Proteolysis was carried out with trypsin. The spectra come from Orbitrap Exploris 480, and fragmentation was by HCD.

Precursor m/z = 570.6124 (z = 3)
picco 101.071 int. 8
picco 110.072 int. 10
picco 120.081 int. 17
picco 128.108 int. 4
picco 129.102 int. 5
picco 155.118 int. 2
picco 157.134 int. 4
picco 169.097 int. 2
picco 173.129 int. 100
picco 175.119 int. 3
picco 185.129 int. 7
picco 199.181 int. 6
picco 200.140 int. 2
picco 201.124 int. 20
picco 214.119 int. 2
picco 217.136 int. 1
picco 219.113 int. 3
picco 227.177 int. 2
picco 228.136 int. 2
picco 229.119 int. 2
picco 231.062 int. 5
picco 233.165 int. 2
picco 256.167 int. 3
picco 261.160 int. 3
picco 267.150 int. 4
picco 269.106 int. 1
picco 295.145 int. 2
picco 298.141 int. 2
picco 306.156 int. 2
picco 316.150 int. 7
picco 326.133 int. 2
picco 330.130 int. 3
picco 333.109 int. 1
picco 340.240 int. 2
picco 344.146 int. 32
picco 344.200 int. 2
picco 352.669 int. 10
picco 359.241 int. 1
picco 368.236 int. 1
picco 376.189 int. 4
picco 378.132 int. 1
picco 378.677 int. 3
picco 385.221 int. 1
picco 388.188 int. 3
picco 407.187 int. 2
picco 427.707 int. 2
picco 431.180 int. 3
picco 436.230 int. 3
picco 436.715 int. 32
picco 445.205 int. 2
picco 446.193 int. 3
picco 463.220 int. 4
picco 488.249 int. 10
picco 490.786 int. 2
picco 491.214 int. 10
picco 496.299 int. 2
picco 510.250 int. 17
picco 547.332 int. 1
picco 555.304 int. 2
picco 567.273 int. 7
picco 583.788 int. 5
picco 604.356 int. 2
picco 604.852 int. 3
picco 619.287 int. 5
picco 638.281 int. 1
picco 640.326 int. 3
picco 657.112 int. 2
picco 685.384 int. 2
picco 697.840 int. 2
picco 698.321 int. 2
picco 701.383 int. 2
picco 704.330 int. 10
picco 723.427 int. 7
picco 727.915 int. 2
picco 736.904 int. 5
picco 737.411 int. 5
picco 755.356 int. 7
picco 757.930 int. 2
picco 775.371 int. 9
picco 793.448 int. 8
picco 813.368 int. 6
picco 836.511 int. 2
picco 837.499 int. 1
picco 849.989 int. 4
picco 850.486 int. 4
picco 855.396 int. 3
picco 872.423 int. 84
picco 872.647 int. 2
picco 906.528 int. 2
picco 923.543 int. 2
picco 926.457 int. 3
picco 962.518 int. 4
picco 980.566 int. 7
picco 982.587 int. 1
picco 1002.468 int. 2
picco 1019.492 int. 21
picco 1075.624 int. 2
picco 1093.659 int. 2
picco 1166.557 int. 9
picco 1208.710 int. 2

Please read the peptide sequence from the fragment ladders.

Since the precursor at m/z 570.6124 has charge 3+, its neutral mass is 1708.815 Da.

For the y series, read from the C-terminus and start from water plus a proton (19.018):
y1 175.119: +156.101 = R
y3 436.230: +261.111 = possibly F + N
y4 567.273: +131.043 = M
y5 704.330: +137.057 = H
y6 775.371: +71.041 = A
y7 872.423: +97.052 = P
y8 1019.492: +147.069 = F
y9 1166.557: +147.065 = F
From: last y ion; to: whole peptide (MH+); difference: 543.27 = a stretch of undetermined residues

b series (read from the N-terminus; start 1.007, a proton):
b2 201.124: +200.117 = possibly L/I + S, or T + V
b3 316.150: +115.026 = D
b4 431.180: +115.030 = D

Given the precursor mass, the b ion at 431.180 and the y ion at 1166.557 break bonds that are 113.09 apart: L/I

Combined: <200.117>DDLFFPAHM<261.111>R. These steps give only the mass of each gap. Each L may be isoleucine.

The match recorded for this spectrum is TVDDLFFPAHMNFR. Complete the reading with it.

200.117: TV, 200.116 by calculation
261.111: NF, 261.111 by calculation
Calculated mass 1708.803 Da; observed 1708.815 Da.

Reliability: 0.99
Identified fragments: {"a2": 173.13, "y7": 872.42, "y7++": 436.72, "int. DDL": 344.15, "y8": 1019.49, "b2": 201.12, "y8++": 510.25, "imm(F)": 120.08, "y5++": 352.67, "imm(H)": 110.07, "int. DDLF": 491.21, "y5": 704.33, "y9": 1166.56, "y6": 775.37, "b3": 316.15, "y12++": 755.36, "y4": 567.27, "y9++": 583.79, "int. DD": 231.06, "int. FF-CO": 267.15, "int. DLF": 376.19, "y1": 175.12, "int. LF": 261.16, "y7-NH3": 855.40, "y3": 436.23, "y10++": 640.33, "b4": 431.18, "int. VDD": 330.13, "y6++": 388.19, "int. LF-CO": 233.17, "int. FF": 295.15, "y11++": 697.84, "int. DL": 229.12, "int. PA": 169.10, "b3-H2O": 298.14, "int. PAH": 306.16, "y8-NH3": 1002.47, "int. HM": 269.11}
Probable second peptide in the scan: LAAFVNLGSLGGLHALR (3+, m/z 570.34): b2 185.13, b3 256.17, y3 359.24, y4 496.30, y7 723.43, y8 836.51, y9 923.54, y10 980.57, y11 1093.66